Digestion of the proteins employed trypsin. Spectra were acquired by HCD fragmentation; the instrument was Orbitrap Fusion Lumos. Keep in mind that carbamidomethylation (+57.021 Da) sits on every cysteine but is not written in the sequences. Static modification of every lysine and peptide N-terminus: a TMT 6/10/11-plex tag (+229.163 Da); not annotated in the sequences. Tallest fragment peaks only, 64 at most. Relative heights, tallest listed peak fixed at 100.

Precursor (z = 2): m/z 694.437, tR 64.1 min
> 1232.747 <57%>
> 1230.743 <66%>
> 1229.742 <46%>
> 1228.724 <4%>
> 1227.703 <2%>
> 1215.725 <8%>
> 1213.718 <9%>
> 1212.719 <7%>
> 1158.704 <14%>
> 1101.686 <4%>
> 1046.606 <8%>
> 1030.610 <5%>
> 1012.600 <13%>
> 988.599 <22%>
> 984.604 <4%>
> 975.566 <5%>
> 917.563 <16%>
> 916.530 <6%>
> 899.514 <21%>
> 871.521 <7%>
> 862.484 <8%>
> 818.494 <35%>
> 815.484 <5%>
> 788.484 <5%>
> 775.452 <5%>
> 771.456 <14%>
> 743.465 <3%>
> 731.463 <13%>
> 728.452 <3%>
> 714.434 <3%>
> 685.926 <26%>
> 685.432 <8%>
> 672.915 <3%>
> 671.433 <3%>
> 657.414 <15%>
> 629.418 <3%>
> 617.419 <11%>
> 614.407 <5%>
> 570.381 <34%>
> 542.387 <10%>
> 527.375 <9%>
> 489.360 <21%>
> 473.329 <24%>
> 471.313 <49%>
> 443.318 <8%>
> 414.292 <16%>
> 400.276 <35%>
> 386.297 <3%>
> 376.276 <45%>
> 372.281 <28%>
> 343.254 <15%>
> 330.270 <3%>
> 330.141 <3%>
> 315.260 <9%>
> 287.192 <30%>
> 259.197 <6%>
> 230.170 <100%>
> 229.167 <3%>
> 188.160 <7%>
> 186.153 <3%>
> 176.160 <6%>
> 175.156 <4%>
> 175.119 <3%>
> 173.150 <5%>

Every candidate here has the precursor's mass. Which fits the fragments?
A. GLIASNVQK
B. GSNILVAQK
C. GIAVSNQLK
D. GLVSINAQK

C. How many b and y ions does each candidate match? 7 for A, 5 for B, 16 for C and 6 for D.

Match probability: 99%
Identified fragments: {"whole tag": 230.170, "a1": 259.197, "b1": 287.192, "internal SNQ": 330.141, "a2": 372.281, "y1": 376.276, "b2": 400.276, "a3": 443.318, "b3": 471.313, "y2": 489.360, "a4": 542.387, "b4": 570.381, "y3": 617.419, "a5": 629.418, "b5": 657.414, "parent-18^2": 685.432, "parent-17^2": 685.926, "y4-17": 714.434, "y4": 731.463, "a6": 743.465, "b6": 771.456, "y5": 818.494, "a7": 871.521, "b7": 899.514, "y6": 917.563, "a8": 984.604, "y7": 988.599, "b8": 1012.600, "y8": 1101.686}